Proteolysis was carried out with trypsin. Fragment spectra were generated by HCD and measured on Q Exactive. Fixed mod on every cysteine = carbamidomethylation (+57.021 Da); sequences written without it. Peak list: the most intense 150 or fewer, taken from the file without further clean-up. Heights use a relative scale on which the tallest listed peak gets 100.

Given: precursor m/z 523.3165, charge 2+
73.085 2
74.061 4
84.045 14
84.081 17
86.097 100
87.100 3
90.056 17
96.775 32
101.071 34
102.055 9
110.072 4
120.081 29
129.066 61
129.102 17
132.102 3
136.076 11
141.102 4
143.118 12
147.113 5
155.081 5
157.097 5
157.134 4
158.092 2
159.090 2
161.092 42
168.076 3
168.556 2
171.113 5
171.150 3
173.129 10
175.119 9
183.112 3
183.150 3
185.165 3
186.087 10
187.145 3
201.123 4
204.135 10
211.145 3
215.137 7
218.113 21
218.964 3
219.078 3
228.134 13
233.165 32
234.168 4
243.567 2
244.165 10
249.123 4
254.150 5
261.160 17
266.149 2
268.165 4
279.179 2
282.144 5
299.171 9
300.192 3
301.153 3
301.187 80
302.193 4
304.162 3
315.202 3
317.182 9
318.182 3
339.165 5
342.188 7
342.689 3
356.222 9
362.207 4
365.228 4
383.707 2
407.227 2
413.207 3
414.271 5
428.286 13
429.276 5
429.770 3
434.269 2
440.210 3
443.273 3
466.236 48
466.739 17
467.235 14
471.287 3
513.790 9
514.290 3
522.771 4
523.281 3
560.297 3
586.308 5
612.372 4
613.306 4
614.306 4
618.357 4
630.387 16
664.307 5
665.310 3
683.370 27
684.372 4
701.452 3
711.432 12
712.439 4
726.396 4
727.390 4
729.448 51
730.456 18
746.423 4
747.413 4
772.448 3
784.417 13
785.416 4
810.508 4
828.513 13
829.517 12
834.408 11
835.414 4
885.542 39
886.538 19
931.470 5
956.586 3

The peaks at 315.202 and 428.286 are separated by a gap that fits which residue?
The peaks are 113.084 apart, matching leucine or isoleucine (L/I) with residue mass 113.084.

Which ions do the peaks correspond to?
90.056 is y1, 161.092 is y2, 218.113 is y3, 317.182 is y4, 315.202 is b3, 428.286 is b4, 630.387 is b6, 729.448 is b7, 365.228 is b7^2, 828.513 is b8, 885.542 is b9, 443.273 is b9^2, 956.586 is b10, 299.171 is y4-H2O, 612.372 is b6-H2O, 711.432 is b7-H2O, 356.222 is b7-H2O^2, 810.508 is b8-H2O, 434.269 is b9-H2O^2, 701.452 is a7, 228.134 is VGA internal, 300.192 is SVI internal, 74.061 is immonium T, 84.081 is immonium K-NH3, 86.097 is immonium L/I, 87.100 is immonium L/I 13C, 318.182 is y4 13C, 712.439 is b7-H2O 13C, 730.456 is b7 13C, 829.517 is b8 13C, 886.538 is b9 13C

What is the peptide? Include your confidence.
#1 KSVITTVVGAA, probability 99%

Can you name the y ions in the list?
y1, y2, y3 and y4.